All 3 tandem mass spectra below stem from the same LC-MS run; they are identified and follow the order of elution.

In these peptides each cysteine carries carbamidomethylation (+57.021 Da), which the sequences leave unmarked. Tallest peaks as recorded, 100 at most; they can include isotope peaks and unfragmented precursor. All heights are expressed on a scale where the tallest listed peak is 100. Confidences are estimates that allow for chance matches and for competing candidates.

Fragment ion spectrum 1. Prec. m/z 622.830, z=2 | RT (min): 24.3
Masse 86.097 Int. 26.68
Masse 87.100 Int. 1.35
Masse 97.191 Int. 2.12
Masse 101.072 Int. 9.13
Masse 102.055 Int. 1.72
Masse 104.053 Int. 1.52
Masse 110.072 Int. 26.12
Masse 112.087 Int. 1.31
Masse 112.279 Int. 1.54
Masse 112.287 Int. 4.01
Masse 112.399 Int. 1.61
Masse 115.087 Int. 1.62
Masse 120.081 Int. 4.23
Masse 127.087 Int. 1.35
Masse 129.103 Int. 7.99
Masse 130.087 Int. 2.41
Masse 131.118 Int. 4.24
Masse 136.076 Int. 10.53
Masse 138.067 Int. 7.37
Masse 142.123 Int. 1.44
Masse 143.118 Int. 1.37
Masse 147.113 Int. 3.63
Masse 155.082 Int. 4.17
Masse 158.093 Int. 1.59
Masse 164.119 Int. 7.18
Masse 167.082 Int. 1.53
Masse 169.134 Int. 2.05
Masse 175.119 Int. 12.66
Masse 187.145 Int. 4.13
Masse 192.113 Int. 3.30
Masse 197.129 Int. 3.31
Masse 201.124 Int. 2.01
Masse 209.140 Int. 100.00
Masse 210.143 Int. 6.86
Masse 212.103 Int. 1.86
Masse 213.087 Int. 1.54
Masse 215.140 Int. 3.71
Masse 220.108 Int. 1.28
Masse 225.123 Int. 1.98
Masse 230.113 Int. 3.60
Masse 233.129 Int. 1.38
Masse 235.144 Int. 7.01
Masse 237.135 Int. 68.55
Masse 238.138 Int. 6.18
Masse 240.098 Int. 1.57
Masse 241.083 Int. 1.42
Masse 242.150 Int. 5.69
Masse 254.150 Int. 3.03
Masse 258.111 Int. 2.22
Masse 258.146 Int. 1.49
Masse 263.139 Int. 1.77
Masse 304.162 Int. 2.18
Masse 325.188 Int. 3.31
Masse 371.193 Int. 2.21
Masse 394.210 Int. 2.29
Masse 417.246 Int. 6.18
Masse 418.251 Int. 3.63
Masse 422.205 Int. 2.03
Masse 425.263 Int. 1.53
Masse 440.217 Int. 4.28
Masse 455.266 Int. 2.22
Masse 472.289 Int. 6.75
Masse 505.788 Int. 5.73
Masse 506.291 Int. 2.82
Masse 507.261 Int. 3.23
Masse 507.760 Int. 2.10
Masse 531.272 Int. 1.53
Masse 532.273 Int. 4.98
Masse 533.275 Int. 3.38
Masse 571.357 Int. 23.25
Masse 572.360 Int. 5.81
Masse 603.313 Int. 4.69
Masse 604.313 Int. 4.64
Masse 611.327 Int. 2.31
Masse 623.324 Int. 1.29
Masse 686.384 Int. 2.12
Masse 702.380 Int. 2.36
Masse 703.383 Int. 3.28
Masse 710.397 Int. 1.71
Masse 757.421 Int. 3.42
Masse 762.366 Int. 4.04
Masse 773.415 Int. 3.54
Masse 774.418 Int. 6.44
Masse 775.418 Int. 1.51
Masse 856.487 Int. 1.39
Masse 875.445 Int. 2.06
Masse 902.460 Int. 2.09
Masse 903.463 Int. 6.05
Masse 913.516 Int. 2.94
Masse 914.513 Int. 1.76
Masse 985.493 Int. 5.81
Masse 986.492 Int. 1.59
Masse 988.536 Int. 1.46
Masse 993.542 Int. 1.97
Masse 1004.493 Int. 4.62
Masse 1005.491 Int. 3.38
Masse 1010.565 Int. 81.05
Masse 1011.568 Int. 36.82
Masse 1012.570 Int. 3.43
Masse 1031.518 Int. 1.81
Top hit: LTQEAVADLER (90%)
Calculated monoisotopic mass: 1243.6408 Da
Explained intensity: 15%
Peaks accounted for: 86.10 is imm(L/I), 87.10 is imm(L/I) 13C, 101.07 is imm(Q), 102.06 is imm(E), 112.09 is imm(R-17), 158.09 is y1-17, 175.12 is y1, 187.15 is a2, 197.13 is b2-18, 215.14 is b2, 304.16 is y2, 325.19 is b3-18, 417.25 is y3, 418.25 is y3 13C, 532.27 is y4, 533.28 is y4 13C, 603.31 is y5, 702.38 is y6, 773.42 is y7, 902.46 is y8

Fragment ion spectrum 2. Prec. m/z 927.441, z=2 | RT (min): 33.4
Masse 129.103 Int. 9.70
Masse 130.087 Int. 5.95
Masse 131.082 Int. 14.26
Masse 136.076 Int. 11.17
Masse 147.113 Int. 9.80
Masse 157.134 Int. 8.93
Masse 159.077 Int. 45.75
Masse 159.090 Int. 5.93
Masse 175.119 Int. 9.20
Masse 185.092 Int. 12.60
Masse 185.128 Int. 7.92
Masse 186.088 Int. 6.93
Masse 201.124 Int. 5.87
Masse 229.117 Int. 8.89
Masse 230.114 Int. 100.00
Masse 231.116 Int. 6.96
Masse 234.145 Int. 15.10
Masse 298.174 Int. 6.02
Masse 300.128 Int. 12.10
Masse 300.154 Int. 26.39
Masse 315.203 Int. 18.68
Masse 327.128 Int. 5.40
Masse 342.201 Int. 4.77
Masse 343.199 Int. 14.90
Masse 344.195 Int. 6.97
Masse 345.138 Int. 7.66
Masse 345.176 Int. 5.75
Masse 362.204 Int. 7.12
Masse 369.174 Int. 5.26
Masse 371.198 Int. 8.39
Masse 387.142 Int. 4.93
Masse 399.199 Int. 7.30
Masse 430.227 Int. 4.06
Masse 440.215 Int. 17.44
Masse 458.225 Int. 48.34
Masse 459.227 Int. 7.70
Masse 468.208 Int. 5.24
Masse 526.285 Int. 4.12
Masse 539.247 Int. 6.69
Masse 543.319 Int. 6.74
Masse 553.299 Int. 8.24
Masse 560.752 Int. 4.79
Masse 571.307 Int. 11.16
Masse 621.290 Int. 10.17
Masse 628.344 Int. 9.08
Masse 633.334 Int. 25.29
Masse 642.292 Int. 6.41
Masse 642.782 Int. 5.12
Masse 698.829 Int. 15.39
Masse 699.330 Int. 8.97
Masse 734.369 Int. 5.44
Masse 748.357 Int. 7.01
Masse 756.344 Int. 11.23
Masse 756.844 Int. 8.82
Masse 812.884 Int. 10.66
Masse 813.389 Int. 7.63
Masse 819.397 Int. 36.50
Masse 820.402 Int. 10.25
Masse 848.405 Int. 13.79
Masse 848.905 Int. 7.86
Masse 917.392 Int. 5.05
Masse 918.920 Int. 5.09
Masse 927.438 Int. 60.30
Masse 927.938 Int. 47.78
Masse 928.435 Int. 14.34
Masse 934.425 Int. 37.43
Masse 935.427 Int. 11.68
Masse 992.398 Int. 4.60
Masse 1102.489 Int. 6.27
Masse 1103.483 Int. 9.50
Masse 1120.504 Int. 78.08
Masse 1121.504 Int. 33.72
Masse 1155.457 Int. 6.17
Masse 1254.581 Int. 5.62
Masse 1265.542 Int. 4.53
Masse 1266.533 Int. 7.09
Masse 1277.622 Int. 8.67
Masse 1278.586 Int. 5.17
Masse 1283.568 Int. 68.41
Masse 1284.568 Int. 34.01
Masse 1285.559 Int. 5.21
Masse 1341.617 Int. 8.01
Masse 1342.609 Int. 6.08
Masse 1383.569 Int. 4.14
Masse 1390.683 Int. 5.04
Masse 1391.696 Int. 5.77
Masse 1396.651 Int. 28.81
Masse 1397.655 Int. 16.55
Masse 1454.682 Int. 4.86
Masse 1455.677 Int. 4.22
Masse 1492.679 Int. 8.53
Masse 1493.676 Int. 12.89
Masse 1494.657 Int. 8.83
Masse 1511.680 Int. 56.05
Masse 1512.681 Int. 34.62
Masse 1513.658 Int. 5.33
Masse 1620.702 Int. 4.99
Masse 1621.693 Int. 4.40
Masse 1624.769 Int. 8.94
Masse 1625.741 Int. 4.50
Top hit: SAAIDLYWDADRDQSK (99%)
Calculated monoisotopic mass: 1852.8592 Da
Explained intensity: 84%
Peaks accounted for: 129.10 is y1-18, 130.09 is y1-17, 131.08 is a2, 136.08 is imm(Y), 147.11 is y1, 157.13 is int AI-28, 159.08 is b2, 159.09 is imm(W), 185.13 is int AI, 201.12 is int ID-28, 229.12 is int ID, 230.11 is b3, 231.12 is b3 13C, 234.15 is y2, 300.15 is int AID, 315.20 is a4, 342.20 is int IDL, 343.20 is b4, 344.20 is y3-18, 345.18 is y3-17, 362.20 is y3, 430.23 is a5, 440.22 is b5-18, 458.23 is b5, 459.23 is b5 13C, 553.30 is b6-18, 560.75 is y9^2+, 571.31 is b6, 633.33 is y5, 642.29 is y10^2+, 698.83 is y11^2+, 699.33 is y11^2+ 13C, 734.37 is b7, 748.36 is y6, 756.34 is y12^2+, 756.84 is y12^2+ 13C, 812.88 is y13^2+, 813.39 is y13^2+ 13C, 819.40 is y7, 820.40 is y7 13C, 848.41 is y14^2+, 848.91 is y14^2+ 13C, 917.39 is y8-17, 918.92 is parent-17^2+, 927.44 is parent^2+, 927.94 is parent^2+ 13C, 928.44 is parent^2+ 13C2, 934.43 is y8, 935.43 is y8 13C, 1102.49 is y9-18, 1103.48 is y9-17, 1120.50 is y9, 1121.50 is y9 13C, 1266.53 is y10-17, 1283.57 is y10, 1284.57 is y10 13C, 1396.65 is y11, 1397.66 is y11 13C, 1492.68 is b13, 1493.68 is y12-18, 1494.66 is y12-17, 1511.68 is y12, 1512.68 is y12 13C, 1624.77 is y13

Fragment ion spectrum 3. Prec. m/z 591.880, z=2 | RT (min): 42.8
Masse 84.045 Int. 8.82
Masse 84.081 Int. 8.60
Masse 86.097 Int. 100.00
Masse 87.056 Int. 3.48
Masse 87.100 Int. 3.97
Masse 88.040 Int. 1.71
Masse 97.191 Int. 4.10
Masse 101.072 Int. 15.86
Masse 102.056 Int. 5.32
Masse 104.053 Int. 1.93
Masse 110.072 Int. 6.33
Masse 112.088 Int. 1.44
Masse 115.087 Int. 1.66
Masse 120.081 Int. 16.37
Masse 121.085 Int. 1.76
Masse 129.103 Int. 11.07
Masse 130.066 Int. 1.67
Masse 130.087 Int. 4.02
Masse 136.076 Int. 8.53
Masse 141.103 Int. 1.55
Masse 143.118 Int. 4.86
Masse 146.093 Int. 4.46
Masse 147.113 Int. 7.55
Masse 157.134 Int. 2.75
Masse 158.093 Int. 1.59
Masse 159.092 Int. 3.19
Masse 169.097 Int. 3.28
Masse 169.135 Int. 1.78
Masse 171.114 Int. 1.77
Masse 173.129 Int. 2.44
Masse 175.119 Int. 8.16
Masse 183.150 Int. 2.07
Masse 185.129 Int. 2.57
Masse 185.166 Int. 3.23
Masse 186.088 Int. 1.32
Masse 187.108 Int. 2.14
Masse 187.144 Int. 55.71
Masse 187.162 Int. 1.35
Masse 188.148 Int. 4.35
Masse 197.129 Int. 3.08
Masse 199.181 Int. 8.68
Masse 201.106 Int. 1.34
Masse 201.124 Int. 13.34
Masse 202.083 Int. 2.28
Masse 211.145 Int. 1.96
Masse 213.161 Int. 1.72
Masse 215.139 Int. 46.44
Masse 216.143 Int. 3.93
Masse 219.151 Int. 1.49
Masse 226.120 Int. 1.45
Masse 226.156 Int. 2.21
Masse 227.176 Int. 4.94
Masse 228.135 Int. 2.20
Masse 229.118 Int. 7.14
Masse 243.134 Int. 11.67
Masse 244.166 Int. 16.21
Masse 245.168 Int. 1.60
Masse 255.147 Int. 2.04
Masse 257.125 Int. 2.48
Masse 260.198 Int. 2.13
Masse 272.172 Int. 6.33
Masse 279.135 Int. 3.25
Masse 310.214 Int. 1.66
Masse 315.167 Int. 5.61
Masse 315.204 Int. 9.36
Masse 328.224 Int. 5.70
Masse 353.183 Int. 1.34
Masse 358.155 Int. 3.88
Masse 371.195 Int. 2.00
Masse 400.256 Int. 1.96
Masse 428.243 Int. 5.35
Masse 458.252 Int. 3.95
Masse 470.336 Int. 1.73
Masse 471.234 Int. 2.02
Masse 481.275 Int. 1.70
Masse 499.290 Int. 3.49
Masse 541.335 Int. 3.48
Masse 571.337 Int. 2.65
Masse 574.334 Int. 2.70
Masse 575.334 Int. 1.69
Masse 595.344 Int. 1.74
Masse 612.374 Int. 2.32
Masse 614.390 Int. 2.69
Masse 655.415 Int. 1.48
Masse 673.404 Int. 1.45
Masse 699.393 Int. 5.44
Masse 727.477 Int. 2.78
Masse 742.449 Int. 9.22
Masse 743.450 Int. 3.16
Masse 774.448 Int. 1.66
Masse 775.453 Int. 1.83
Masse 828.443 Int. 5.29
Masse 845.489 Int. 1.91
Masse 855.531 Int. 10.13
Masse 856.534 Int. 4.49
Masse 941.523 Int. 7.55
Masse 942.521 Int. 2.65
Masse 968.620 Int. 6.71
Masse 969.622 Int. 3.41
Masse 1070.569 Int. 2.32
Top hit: TLILSNIIAPK (98%)
Calculated monoisotopic mass: 1181.7384 Da
Explained intensity: 62%
Peaks accounted for: 84.08 is imm(K-17), 86.10 is imm(L/I), 87.06 is imm(N), 87.10 is imm(L/I) 13C, 129.10 is y1-18, 130.09 is y1-17, 141.10 is int AP-28, 147.11 is y1, 157.13 is int IA-28, 169.10 is int AP, 173.13 is int LS-28, 185.13 is int IA, 187.14 is a2, 188.15 is a2 13C, 197.13 is b2-18, 199.18 is int LI-28, 201.12 is int LS, 202.08 is int SN, 215.14 is b2, 216.14 is b2 13C, 226.16 is y2-18, 227.18 is int LI, 228.14 is int NI, 244.17 is y2, 245.17 is y2 13C, 310.21 is b3-18, 315.17 is int LSN, 315.20 is y3, 328.22 is b3, 655.42 is y6, 742.45 is y7, 743.45 is y7 13C, 855.53 is y8, 856.53 is y8 13C, 968.62 is y9, 969.62 is y9 13C

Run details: Six edible insect species were profiled by nanoflow LC-MS/MS to build homology-based protein databases and detect allergens. The design compares species rather than treatments. The sample: material: dried whole insect powder. For digestion, trypsin was used. The instrument was Q Exactive HF.